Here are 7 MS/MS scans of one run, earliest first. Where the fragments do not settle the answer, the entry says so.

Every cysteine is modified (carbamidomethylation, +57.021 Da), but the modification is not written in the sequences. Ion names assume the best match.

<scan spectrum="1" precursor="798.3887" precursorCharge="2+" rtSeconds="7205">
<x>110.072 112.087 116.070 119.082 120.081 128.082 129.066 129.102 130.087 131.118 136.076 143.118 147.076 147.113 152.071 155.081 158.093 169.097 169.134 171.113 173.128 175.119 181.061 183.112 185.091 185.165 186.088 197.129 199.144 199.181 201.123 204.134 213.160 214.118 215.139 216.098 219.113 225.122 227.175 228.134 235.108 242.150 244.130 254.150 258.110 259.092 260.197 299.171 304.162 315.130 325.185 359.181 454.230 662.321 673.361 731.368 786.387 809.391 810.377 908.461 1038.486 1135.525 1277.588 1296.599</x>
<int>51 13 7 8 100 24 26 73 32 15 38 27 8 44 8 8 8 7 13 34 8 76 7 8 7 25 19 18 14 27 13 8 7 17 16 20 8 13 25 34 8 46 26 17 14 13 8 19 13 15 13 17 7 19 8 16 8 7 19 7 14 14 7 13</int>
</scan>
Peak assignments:
* 175.12 = y1 +R
* 304.16 = y2 +E
* 673.36 = y6
* 171.11 = b2 +GL
* 662.32 = b7
* 158.09 = y1-17
* 143.12 = a2
* 299.17 = int GQL
* 112.09 = imm. R-17
* 120.08 = imm. F
Candidate sequences: {"GLFAASDVCGQLAER isolated at M+2": 0.30}

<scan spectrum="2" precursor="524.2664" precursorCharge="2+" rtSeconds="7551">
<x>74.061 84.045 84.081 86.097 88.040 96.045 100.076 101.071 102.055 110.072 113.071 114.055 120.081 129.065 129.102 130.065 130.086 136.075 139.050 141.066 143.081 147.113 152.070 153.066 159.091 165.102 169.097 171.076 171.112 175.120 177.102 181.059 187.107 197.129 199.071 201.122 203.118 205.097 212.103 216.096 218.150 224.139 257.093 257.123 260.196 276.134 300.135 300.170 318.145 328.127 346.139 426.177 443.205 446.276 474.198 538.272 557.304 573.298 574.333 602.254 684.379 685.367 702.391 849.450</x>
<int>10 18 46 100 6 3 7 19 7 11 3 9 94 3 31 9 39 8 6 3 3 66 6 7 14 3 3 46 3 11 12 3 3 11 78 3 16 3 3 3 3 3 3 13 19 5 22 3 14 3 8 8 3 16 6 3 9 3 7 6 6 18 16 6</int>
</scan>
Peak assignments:
* 147.11 = y1 +K
* 260.20 = y2 +L
* 446.28 = y3 +W
* 574.33 = y4 +Q
* 702.39 = y5 +Q
* 849.45 = y6 +F
* 199.07 = b2 +[Delta:H(2)C(2)]-DG
* 346.14 = b3 +F
* 474.20 = b4 +Q
* 602.25 = b5 +Q
* 129.10 = y1-18
* 130.09 = y1-17
* 557.30 = y4-17
* 685.37 = y5-17
* 181.06 = b2-18
* 328.13 = b3-18
* 114.06 = a1
* 171.08 = a2
* 318.15 = a3
* 177.10 = int GF-28
* 205.10 = int GF
* 257.12 = int QQ
* 276.13 = int FQ
* 300.17 = int WL
* 443.21 = int QQW
* 84.05 = imm. Q-17
* 84.08 = imm. K-17
* 86.10 = imm. L/I
* 88.04 = imm. D
* 101.07 = imm. Q
* 120.08 = imm. F
* 159.09 = imm. W
Candidate sequences: {"[Delta:H(2)C(2)]-DGFQQWLK": 0.85}
Explained intensity: 79%; Protein: Transgelin (LOC100229272, A0A674H2J6); Protein positions: 137-144; Species: Taeniopygia guttata

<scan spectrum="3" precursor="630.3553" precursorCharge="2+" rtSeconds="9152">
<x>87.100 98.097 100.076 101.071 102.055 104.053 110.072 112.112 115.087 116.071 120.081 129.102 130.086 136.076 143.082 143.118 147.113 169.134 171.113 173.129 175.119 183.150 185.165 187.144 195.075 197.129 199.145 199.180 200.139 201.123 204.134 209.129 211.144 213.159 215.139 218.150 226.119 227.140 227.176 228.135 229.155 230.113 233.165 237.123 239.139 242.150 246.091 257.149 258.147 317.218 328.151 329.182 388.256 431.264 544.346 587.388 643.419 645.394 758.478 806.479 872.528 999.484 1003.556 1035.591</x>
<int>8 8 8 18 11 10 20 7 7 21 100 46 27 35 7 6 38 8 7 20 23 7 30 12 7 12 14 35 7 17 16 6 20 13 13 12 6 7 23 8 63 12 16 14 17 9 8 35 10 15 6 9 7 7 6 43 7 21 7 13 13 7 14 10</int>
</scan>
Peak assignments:
* 147.11 = y1 +K
* 218.15 = y2 +A
* 317.22 = y3 +V
* 388.26 = y4 +A
* 645.39 = y7 +GSL
* 758.48 = y8 +L
* 872.53 = y9 +N
* 1003.56 = y10 +M
* 257.15 = b2 +[Acetyl]-TL
* 129.10 = y1-18
* 130.09 = y1-17
* 200.14 = y2-18
* 201.12 = y2-17
* 239.14 = b2-18
* 116.07 = a1
* 229.16 = a2
* 242.15 = int AVA
* 258.15 = int LGS
* 329.18 = int GSLA
* 104.05 = imm. M
Candidate sequences: {"[Acetyl]-TLMNLGSLAVAK": 0.85}
Explained intensity: 37%; Protein: Transgelin (LOC100229272, A0A674H2J6); Protein positions: 215-226; Species: Taeniopygia guttata

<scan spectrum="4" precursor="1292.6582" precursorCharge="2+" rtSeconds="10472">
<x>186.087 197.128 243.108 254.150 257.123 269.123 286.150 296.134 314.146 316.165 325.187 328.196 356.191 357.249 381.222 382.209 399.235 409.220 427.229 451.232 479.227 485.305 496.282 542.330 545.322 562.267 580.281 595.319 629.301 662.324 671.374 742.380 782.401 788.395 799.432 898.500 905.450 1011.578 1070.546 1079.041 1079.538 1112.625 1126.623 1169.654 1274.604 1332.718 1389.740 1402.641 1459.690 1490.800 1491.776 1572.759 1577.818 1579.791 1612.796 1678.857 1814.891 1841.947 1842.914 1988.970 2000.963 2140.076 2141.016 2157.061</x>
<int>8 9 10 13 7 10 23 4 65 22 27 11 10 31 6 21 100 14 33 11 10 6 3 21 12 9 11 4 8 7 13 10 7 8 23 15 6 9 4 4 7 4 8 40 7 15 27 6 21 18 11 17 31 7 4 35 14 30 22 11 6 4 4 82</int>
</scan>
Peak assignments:
* 357.25 = y3 +PIK
* 485.31 = y5 +GA
* 542.33 = y6 +G
* 671.37 = y7 +E
* 799.43 = y8 +Q
* 898.50 = y9 +V
* 1011.58 = y10 +L
* 1112.63 = y11 +T
* 1169.65 = y12 +G
* 1332.72 = y13 +Y
* 1389.74 = y14 +G
* 1490.80 = y15 +T
* 1577.82 = y16 +S
* 1678.86 = y17 +T
* 1841.95 = y18 +Y
* 1988.97 = y19 +F
* 2157.06 = y21 +PA
* 1079.04 = y21(2+)
* 186.09 = b3 +AGG
* 257.12 = b4 +A
* 314.15 = b5 +G
* 427.23 = b6 +I
* 595.32 = b8 +PA
* 742.38 = b9 +F
* 905.45 = b10 +Y
* 1572.76 = b17
* 782.40 = y8-17
* 2140.08 = y21-17
* 1070.55 = y21-17(2+)
* 296.13 = b5-18
* 409.22 = b6-18
* 286.15 = a5
* 399.24 = a6
* 243.11 = int GGAG
* 316.17 = int PAF
* 479.23 = int PAFY
* 1079.54 = y21(2+) 13C
Candidate sequences: {"AGGAGIPAFYTSTGYGTLVQEGGAPIK isolated at M+1": 0.99}
Explained intensity: 73%; Protein: Succinyl-CoA:3-ketoacid-coenzyme A transferase (OXCT1, H0YVK0); Protein positions: 143-169; Species: Taeniopygia guttata

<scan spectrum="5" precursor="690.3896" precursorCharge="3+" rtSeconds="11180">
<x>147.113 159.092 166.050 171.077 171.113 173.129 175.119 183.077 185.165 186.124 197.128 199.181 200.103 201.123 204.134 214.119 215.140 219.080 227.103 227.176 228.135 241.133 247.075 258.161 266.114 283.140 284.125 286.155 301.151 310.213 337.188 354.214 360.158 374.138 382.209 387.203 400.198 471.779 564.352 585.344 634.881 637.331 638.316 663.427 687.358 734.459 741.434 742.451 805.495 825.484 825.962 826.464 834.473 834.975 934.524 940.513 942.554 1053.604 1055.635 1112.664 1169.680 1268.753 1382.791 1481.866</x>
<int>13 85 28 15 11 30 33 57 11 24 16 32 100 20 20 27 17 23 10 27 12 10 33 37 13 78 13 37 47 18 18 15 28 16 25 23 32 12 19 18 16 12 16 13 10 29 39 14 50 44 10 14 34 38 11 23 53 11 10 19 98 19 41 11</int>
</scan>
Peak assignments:
* 175.12 = y1 +R
* 564.35 = y4 +YLL
* 734.46 = y6 +AV
* 805.50 = y7 +A
* 942.55 = y8 +H
* 471.78 = y8(2+)
* 1055.64 = y9 +L
* 1112.66 = y10 +G
* 1169.68 = y11 +G
* 585.34 = y11(2+)
* 1268.75 = y12 +V
* 634.88 = y12(2+)
* 1382.79 = y13 +N
* 1481.87 = y14 +V
* 741.43 = y14(2+)
* 834.47 = y15(2+) +W
* 934.52 = y17(2+) +TV
* 200.10 = b2 +AQ
* 301.15 = b3 +T
* 825.96 = y15-17(2+)
* 183.08 = b2-17
* 283.14 = b3-18
* 284.13 = b3-17
* 382.21 = b4-18
* 171.11 = int GL
* 173.13 = int TV-28
* 186.12 = int VN-28
* 199.18 = int LL-28
* 201.12 = int TV
* 214.12 = int VN
* 227.18 = int LL
* 228.14 = int GGL
* 258.16 = int VW-28
* 286.16 = int VW
* 387.20 = int TVW
* 400.20 = int WVN
* 159.09 = imm. W
* 826.46 = y15-17(2+) 13C
* 834.98 = y15(2+) 13C
Candidate sequences: {"AQTVWVNVGGLHAAVYLLR isolated at M+2": 0.99}
Explained intensity: 74%; Protein: THUMP domain containing 3 (THUMPD3, H0ZJK0); Protein positions: 469-487; Species: Taeniopygia guttata

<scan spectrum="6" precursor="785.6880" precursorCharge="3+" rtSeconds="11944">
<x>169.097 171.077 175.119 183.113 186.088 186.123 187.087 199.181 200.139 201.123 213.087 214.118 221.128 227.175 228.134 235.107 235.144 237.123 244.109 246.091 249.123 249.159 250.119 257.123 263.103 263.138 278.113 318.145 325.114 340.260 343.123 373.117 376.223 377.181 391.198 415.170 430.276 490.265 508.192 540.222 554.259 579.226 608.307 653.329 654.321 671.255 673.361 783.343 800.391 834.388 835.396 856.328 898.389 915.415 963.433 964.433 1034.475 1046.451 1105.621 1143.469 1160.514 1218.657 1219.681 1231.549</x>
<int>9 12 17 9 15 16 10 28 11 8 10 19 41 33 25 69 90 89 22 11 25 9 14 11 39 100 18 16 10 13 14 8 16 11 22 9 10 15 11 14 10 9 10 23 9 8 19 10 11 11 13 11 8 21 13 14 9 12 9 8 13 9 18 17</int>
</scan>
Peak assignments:
* 237.12 = y2 +FA
* 783.34 = y7
* 263.14 = b2 +VY
* 376.22 = b3 +I
* 490.27 = b4 +N
* 653.33 = b5 +Y
* 800.39 = b6 +F
* 915.42 = b7 +D
* 1046.45 = b8 +M
* 1160.51 = b9 +N
* 1231.55 = b10 +A
* 898.39 = b7-17
* 1143.47 = b9-17
* 235.14 = a2
* 257.12 = int NAA
* 391.20 = int YIN
* 554.26 = int YINY
Candidate sequences: {"VYINYFDMNAANVGWN[Deamidated]GSTFA": 0.65, "VYINYFDMNAANVGWNGSTFA isolated at M+1": 0.20, "VYINYFDMNAAN[Deamidated]VGWNGSTFA": 0.05}

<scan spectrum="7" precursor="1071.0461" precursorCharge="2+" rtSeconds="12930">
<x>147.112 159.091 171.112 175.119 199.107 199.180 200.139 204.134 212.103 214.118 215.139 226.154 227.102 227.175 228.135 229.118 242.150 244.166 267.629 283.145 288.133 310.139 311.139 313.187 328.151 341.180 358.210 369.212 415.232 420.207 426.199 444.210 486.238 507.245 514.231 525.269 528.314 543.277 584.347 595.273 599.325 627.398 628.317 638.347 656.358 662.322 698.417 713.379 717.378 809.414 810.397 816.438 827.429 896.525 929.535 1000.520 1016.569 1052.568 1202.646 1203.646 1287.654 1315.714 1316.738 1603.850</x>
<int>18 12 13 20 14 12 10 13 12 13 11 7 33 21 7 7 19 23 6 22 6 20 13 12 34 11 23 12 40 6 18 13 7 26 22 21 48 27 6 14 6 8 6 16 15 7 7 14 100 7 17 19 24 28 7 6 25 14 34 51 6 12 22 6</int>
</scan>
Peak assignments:
* 147.11 = y1 +K
* 204.13 = y2 +G
* 420.21 = y4 +SE
* 507.25 = y5 +S
* 717.38 = y7 +PI
* 816.44 = y8 +V
* 929.54 = y9 +L
* 1016.57 = y10 +S
* 1202.65 = y11 +W
* 1315.71 = y12 +I
* 311.14 = b2 +YF
* 283.15 = a2
* 310.14 = int PET-18
* 328.15 = int PET
* 514.23 = int PETW
* 159.09 = imm. W
* 1203.65 = y11 13C
Candidate sequences: {"YFPETWIWSLVPISSEGK isolated at M+2": 0.99}
Explained intensity: 39%; Protein: Alpha-2-macroglobulin (A2M, H0ZS92); Protein positions: 748-765; Species: Taeniopygia guttata

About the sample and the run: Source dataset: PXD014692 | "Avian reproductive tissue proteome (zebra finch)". Organism(s): Taeniopygia guttata. The study characterises the germline-restricted chromosome (GRC) of the zebra finch and tests whether GRC-linked gene paralogs are translated. Testes from seven males and ovaries from two females were analysed by gel-fractionated shotgun proteomics, searching for peptides specific to GRC-linked versus autosomal paralogs. Sample conditions: run type: fraction series; extract: RIPA buffer protein extract, SDS-PAGE in-gel tryptic digest. Digestion was done with trypsin. Fragmentation was carried out by HCD, with Q Exactive as the instrument.